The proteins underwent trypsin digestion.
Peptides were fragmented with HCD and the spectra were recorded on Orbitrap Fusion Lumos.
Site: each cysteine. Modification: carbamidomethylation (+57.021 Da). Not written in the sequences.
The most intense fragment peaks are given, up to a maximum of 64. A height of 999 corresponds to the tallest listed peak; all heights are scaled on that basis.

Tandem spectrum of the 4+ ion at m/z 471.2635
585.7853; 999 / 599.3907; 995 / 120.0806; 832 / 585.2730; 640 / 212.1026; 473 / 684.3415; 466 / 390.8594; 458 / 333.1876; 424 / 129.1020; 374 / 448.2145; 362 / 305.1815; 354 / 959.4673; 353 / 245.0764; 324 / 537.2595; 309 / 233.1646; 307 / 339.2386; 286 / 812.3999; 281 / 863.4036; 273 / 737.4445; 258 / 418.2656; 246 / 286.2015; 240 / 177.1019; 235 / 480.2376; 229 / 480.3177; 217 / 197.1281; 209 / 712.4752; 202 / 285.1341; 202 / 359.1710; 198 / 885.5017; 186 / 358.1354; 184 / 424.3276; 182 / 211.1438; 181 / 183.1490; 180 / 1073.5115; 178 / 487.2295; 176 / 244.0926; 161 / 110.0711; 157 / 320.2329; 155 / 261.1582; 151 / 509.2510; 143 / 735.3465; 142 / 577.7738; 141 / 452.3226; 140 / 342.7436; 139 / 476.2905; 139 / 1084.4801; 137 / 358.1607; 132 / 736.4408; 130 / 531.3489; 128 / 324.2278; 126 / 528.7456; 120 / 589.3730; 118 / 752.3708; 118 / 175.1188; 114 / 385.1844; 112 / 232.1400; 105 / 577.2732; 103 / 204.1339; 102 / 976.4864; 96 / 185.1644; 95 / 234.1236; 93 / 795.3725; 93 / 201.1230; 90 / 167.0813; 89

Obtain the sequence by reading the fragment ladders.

The precursor ion (m/z 471.2635, charge 4+) has a neutral mass of 1881.025 Da.

y series read C-terminus first; origin at water plus a proton (19.018):
y1 175.1188: +156.1010 = R
y2 232.1400: +57.0212 = G
y3 333.1876: +101.0476 = T
y4 448.2145: +115.0269 = D
y5 585.2730: +137.0585 = H
y6 684.3415: +99.0685 = V
y7 812.3999: +128.0584 = Q
y8 959.4673: +147.0674 = F
y9 1073.5115: +114.0442 = N
Delta (MH+ - last y): 808.52 = a gap, left open

Take a proton (1.007) as the start and read the b series from the N-terminus:
b2 261.1582: +260.1509 = maybe F + L/I; order not shown
b? 599.3907: +338.2325 = a gap, left open
b? 712.4752: +113.0845 = L/I

b 712.4752 plus y 1073.5115 differs from the neutral mass plus two protons by 97.05 = P

These singly charged ions give only part of the sequence: <gap 260.1509><gap 338.2325>LPNFQVHDTGR. Leu and Ile weigh the same, so both are written L.

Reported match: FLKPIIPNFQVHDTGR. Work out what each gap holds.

260.1509: FL, 260.152 by calculation
338.2325: KPI, 338.232 by calculation
Calculated mass 1881.026 Da; observed 1881.025 Da.

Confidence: near certain, 99%
Assigned peaks:
y1	175.1188
y2	232.1400
y3	333.1876
y4	448.2145
y5	585.2730
y6	684.3415
y7	812.3999
y8	959.4673
y8++	480.2376
y9	1073.5115
y9++	537.2595
y10++	585.7853
y10+++	390.8594
b2	261.1582
b5	599.3907
b6	712.4752
y7-NH3	795.3725
y9-NH3++	528.7456
y10-NH3++	577.2732
a2	233.1646
internal PI-CO	183.1490
internal PI	211.1438
internal PN	212.1026
internal PII	324.2278
internal LKP	339.2386
internal PNF	359.1710
internal LKPI	452.3226
internal PNFQ	487.2295
imm H	110.0711
imm F	120.0806
y10-NH3++ isotope	577.7738